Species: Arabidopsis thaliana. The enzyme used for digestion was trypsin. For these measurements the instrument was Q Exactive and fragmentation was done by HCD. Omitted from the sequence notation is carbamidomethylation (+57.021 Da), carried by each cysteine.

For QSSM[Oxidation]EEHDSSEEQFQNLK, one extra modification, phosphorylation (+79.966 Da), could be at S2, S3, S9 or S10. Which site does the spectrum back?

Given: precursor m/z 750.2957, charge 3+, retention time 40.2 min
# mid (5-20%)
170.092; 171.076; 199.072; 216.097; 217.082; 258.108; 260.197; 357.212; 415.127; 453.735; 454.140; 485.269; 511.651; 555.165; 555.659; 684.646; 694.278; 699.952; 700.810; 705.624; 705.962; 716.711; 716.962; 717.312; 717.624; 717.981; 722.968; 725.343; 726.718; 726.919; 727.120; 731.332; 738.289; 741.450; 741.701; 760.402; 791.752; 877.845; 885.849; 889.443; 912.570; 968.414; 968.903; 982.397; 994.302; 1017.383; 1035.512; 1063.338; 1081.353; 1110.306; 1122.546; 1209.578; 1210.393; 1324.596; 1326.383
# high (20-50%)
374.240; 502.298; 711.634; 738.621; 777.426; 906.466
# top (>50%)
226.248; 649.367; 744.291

Supporting ion data: b2 at 216.097 and y16^2+ at 1017.383. Fit: S3, not S2. The signal assigned to y12^2+ at 731.332, y10 at 1209.578 and y11 at 1324.596 is compatible with S3 and not with S9. What is seen for y12^2+ at 731.332, y9 at 1122.546 and y10 at 1209.578 fits S3 and does not fit S10. The modified residue is S3: QSS[Phospho]M[Oxidation]EEHDSSEEQFQNLK.

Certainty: 0.98
Annotation: 744.291 [prec-18^3+], 649.367 [y5], 906.466 [y7], 777.426 [y6], 374.240 [y3], 502.298 [y4], 1035.512 [y8], 1122.546 [y9], 760.402 [y6-17], 260.197 [y2], 1209.578 [y10], 731.332 [y12^2+], 1324.596 [y11], 199.072 [b2-17], 485.269 [y4-17], 511.651 [b8-18^2+], 968.414 [y16-98^2+], 217.082 [SE internal], 453.735 [y7^2+], 216.097 [b2], 454.140 [b7-18^2+], 1017.383 [y16^2+], 889.443 [y7-17], 555.165 [b9-18^2+], 791.752 [b13-18^2+], 357.212 [y3-17], 1110.306 [b9-17], 1326.383 [b11-17], 258.108 [EQ internal], 555.659 [b9-17^2+], 1063.338 [b9-64]